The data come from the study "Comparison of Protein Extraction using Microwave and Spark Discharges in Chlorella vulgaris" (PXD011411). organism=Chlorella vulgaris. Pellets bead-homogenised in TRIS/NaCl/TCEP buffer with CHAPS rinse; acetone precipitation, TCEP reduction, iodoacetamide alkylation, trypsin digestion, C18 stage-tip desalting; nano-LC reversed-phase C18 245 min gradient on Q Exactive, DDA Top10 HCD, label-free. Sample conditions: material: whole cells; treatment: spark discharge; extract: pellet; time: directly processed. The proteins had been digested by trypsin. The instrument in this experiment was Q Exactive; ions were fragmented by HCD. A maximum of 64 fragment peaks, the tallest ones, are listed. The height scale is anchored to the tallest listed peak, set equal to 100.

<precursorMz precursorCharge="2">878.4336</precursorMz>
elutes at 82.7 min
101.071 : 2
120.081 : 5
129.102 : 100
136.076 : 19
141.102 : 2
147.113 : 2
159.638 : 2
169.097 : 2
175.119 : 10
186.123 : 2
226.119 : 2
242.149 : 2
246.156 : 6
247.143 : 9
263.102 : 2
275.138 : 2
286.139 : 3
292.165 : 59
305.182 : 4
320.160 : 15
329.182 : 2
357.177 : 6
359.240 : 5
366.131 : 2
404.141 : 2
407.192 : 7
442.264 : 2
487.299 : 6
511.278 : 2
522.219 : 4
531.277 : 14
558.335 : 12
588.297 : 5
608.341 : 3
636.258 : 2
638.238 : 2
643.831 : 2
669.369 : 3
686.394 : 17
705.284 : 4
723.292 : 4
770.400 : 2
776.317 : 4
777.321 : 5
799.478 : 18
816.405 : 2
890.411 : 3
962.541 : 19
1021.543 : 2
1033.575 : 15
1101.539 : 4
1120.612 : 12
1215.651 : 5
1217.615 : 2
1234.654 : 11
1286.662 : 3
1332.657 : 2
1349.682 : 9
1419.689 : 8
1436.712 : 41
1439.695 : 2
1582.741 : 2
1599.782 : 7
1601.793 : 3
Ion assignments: 175.119: y(1) +R, 246.156: y(2) +A, 359.240: y(3) +L, 487.299: y(4) +Q, 558.335: y(5) +A, 686.394: y(6) +Q, 799.478: y(7) +L, 962.541: y(8) +Y, 1033.575: y(9) +A, 1120.612: y(10) +S, 1234.654: y(11) +N, 1349.682: y(12) +D, 1436.712: y(13) +S, 1599.782: y(14) +Y, 320.160: b(2) +(cam)-VY, 407.192: b(3) +S, 522.219: b(4) +D, 636.258: b(5) +N, 723.292: b(6) +S, 669.369: y(6)-NH3, 1332.657: y(12)-NH3, 1419.689: y(13)-NH3, 1582.741: y(14)-NH3, 705.284: b(6)-H2O, 776.317: b(7)-H2O, 129.102: a(1), 292.165: a(2), 242.149: LQ internal, 366.131: YSD internal, 404.141: SDNS internal, 101.071: Imm-Q, 136.076: Imm-Y
Match: (cam)-VYSDNSAYLQAQLAR (fair)
Precursor neutral mass: 1754.853 Da